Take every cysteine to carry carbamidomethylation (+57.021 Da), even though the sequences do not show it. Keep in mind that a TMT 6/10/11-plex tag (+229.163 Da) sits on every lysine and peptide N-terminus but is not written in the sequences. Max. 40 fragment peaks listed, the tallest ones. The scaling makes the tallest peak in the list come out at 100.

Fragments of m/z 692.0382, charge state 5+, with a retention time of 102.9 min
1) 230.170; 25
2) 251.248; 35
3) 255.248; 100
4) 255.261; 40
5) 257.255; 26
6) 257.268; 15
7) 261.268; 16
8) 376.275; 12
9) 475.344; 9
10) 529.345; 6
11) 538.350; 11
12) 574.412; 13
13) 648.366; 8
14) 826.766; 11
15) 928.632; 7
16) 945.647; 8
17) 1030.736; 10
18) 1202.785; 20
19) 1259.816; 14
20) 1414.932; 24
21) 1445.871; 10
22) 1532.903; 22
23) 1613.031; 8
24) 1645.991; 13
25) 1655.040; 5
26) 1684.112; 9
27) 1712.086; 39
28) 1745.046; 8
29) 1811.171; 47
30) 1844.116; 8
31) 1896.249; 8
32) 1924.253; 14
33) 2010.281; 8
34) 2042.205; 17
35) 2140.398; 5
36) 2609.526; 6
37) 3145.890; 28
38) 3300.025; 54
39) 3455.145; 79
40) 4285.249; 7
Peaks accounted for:
376.275 → y1
475.344 → y2
574.412 → y3
1030.736 → y5
1202.785 → y7
1445.871 → y9
1532.903 → y10
1645.991 → y11
1745.046 → y12
1844.116 → y13
529.345 → b6 2+
1414.932 → b7
1613.031 → b9
538.350 → b9 3+
1712.086 → b10
1811.171 → b11
1924.253 → b12
1684.112 → a10
1896.249 → a12
230.170 → cleaved tag
Interpretation: KVGNVTKPTVVISQDGDKVVVK
Posterior probability: 0.99
Modified residues: only the fixed ones
Chemical formula: C142[13C]20H280N33[15N]5O42
Theoretical neutral mass: 3455.1465 Da
Precursor mass error: +2.3 ppm
Share of listed intensity explained: 39%
Backbone bonds with an ion: 12 of 21
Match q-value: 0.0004

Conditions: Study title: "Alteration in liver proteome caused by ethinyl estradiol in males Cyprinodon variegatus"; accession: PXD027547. Sample species: Cyprinodon variegatus. Digested with trypsin. Instrument used: LTQ Orbitrap Elite.